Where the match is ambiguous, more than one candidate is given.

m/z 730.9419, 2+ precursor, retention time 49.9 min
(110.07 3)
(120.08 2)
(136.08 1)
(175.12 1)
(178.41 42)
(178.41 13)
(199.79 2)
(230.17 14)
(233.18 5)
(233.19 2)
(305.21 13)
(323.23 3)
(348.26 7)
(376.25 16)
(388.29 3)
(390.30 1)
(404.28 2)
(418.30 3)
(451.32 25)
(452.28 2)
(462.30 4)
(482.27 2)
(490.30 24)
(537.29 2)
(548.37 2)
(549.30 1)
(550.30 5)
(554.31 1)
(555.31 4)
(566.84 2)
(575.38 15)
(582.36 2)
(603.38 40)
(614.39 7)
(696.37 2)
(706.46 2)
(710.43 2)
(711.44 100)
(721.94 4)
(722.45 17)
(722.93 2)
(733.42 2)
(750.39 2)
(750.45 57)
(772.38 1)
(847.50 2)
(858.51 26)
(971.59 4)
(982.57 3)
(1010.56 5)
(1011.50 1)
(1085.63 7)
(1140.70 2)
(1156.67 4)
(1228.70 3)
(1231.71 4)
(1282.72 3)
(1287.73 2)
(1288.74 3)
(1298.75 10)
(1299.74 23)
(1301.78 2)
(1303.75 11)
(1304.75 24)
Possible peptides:
* (+304.21)-ANLFPYK(+304.21)	85%
* (+304.21)-ANIFPYK(+304.21)	10%
Mass alone cannot separate the I and L versions.
Molecular formula: C58[13C]14H111N11[15N]4O16 | Calculated mass: 1459.8684 Da | Precursor mass error: +0.6 ppm | Explained intensity: 62% | Backbone bonds with an ion: 6 of 6 | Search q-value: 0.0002 | Specificity: one end was not made by the enzyme | Residues the ladder does not order: none
Matched peaks for the first candidate:
(110.07 3) = ?
(120.08 2) = imm F
(136.08 1) = imm Y
(175.12 1) = ?
(178.41 42) = ?
(178.41 13) = ?
(199.79 2) = ?
(230.17 14) = ?
(233.18 5) = ?
(233.19 2) = ?
(305.21 13) = intact tag
(323.23 3) = ?
(348.26 7) = a1
(376.25 16) = b1
(388.29 3) = ?
(390.30 1) = ?
(404.28 2) = ?
(418.30 3) = ?
(451.32 25) = y1
(452.28 2) = ?
(462.30 4) = a2
(482.27 2) = ?
(490.30 24) = b2
(537.29 2) = ?
(548.37 2) = ?
(549.30 1) = ?
(550.30 5) = ?
(554.31 1) = ?
(555.31 4) = ?
(566.84 2) = ?
(575.38 15) = a3
(582.36 2) = ?
(603.38 40) = b3
(614.39 7) = y2
(696.37 2) = ?
(706.46 2) = ?
(710.43 2) = ?
(711.44 100) = y3
(721.94 4) = ?
(722.45 17) = a4
(722.93 2) = ?
(733.42 2) = b4-17
(750.39 2) = ?
(750.45 57) = b4
(772.38 1) = ?
(847.50 2) = b5
(858.51 26) = y4
(971.59 4) = y5
(982.57 3) = a6
(1010.56 5) = b6
(1011.50 1) = ?
(1085.63 7) = y6
(1140.70 2) = ?
(1156.67 4) = ?
(1228.70 3) = ?
(1231.71 4) = ?
(1282.72 3) = ?
(1287.73 2) = ?
(1288.74 3) = ?
(1298.75 10) = ?
(1299.74 23) = ?
(1301.78 2) = ?
(1303.75 11) = ?
(1304.75 24) = ?

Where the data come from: Taxonomy: Homo sapiens. Recorded for this sample: strain: HCT116; material: cell lysate; extract: soluble fraction after 48-58 °C heat gradient; multiplexed treatments: water control, O-acetyl-ADP-ribose, ADP-ribose, nicotinamide, NAD, AMP (1 mM each). The protein sample was treated with trypsin for digestion. Acquisition: HCD on Orbitrap Fusion Lumos.